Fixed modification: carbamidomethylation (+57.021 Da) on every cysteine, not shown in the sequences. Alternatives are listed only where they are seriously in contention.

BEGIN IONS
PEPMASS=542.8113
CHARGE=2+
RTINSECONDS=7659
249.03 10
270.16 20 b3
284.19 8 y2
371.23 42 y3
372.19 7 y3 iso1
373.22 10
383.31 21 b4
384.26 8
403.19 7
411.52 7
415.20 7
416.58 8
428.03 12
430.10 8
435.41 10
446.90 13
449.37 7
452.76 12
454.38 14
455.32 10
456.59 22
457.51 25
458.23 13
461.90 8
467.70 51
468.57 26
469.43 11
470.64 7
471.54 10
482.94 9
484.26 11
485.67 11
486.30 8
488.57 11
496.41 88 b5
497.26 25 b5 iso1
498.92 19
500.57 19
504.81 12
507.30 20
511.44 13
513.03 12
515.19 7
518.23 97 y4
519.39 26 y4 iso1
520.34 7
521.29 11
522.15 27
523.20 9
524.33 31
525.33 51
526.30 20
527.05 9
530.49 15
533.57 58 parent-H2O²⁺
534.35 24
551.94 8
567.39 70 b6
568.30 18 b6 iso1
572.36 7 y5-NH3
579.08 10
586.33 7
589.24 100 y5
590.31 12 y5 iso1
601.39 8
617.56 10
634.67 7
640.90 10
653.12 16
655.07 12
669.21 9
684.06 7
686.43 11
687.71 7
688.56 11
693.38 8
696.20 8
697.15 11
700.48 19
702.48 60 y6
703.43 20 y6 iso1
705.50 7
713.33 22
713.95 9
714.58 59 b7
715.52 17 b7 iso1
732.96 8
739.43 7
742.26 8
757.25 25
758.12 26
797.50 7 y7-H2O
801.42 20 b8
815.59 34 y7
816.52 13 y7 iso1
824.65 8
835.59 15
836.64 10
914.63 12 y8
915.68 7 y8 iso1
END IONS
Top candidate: GLVLIAFSQH 0.99
Formula: C51H81N13O13
Theoretical neutral mass: 1083.6077 Da
Explained intensity: 46%
Cleavages seen: 7 of 9
Peptide ends: one end was not made by the enzyme
Order taken from the database: G1-L2, Q9-H10

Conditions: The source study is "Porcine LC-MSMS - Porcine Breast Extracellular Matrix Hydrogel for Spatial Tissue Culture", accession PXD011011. The sample was obtained from Sus scrofa domesticus. Recorded for this sample: material: decellularized breast fatty tissue extracellular matrix. Proteolysis was carried out with trypsin. Mass spectrometer: LTQ Orbitrap Elite. Fragment masses are of low resolution, good to about 0.5 m/z.